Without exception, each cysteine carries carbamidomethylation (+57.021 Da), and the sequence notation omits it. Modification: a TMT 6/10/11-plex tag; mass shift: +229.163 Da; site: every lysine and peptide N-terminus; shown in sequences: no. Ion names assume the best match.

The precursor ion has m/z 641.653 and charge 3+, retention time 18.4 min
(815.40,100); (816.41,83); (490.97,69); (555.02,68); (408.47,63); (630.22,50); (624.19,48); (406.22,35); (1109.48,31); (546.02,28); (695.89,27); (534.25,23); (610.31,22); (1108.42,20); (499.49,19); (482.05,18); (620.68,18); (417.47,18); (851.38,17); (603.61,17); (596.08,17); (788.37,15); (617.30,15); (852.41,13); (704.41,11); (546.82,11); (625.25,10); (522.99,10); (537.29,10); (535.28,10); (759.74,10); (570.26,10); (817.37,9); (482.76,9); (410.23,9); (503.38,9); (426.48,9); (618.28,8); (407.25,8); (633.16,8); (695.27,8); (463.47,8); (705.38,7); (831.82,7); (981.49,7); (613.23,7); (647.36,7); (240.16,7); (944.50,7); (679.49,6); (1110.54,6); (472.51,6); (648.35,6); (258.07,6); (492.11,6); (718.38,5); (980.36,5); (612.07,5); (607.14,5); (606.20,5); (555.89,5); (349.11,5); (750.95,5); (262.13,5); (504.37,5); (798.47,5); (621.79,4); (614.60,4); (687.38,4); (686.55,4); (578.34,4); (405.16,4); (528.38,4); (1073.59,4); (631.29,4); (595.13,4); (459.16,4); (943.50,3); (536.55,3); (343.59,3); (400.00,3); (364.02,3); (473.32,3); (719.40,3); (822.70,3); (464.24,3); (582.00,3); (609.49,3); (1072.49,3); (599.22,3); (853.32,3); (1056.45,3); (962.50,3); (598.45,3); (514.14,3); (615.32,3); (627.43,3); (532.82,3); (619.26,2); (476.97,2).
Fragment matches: y8 at 815.40; b8(2+) at 555.02; y8(2+) at 408.47; y4 at 406.22; y5 at 534.25; y11(2+) at 610.31; b8 at 1108.42; b6 at 851.38; b9(2+) at 603.61; b13(2+) at 788.37; b4 at 617.30; b5 at 704.41; y5 13C at 535.28; b3 at 503.38; b4 13C at 618.28; y4 13C at 407.25; y6 at 647.36; y7 at 718.38; b7 at 980.36; y3 at 349.11; y2 at 262.13; y9 at 943.50; y7 13C at 719.40; y10 at 1072.49
Match: SSVNSM[Oxidation]EQPALQGSSR
Confidence: firm, 99%
Elemental formula: C74[13C]4H132N23[15N]O30S | Calculated monoisotopic mass: 1921.9366 Da | Intensity explained: 38% | Cleavages seen: 12 of 15 | Taxon: Homo sapiens

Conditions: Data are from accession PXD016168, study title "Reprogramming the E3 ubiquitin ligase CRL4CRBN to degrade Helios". Sample origin: Homo sapiens. The sample: run type: fraction series; strain: Jurkat; material: cells; health: T-cell acute lymphoblastic leukemia cell line; time: 4 hours; tmt channels: vehicle (DMSO) x3, ALV1 1 µM, ALV2 1 µM; fraction: 7. The protease used was trypsin. Fragmentation: CID; instrument: Orbitrap Fusion Lumos. Fragment m/z values are accurate only to about 0.5.